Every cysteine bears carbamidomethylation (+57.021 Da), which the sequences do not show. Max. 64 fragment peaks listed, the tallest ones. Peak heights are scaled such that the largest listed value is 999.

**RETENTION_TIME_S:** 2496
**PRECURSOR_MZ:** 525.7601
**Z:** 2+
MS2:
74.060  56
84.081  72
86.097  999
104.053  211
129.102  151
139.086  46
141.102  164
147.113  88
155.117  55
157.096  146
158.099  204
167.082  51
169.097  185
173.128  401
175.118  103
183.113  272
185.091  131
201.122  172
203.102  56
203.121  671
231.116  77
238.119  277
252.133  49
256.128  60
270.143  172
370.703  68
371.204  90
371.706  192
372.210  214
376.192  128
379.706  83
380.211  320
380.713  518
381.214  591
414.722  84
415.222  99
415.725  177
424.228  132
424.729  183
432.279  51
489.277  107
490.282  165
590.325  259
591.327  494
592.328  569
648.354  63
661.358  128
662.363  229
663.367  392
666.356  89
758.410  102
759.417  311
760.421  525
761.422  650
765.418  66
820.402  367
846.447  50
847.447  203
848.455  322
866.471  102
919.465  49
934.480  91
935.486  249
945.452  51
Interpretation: MVGDSESVVK (90%)
Chemical formula: C43H75N11O17S
Intensity explained: 13%
Source protein: GTP cyclohydrolase 1 type 2 homolog (BATR1942_10895, A0ABM5LZ70)
Position in protein: 275-284
Peak labels:
m/z 84.081: K-NH3 immonium
m/z 104.053: M immonium
m/z 129.102: y1-H2O+
m/z 147.113: y1+
m/z 203.121: a2+
m/z 231.116: b2+
m/z 432.279: y4+
m/z 648.354: y6+
m/z 820.402: y8+
m/z 919.465: y9+

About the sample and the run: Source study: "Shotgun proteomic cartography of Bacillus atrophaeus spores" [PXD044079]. Material from Bacillus atrophaeus ATCC 9372 was analysed. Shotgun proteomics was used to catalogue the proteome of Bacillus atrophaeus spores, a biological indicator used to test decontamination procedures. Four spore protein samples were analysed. Sample conditions: strain: ATCC 9372; material: spores; extract: SDS-PAGE single band, trypsin digest. The digest was prepared with trypsin. Instrument for these spectra: Q Exactive HF.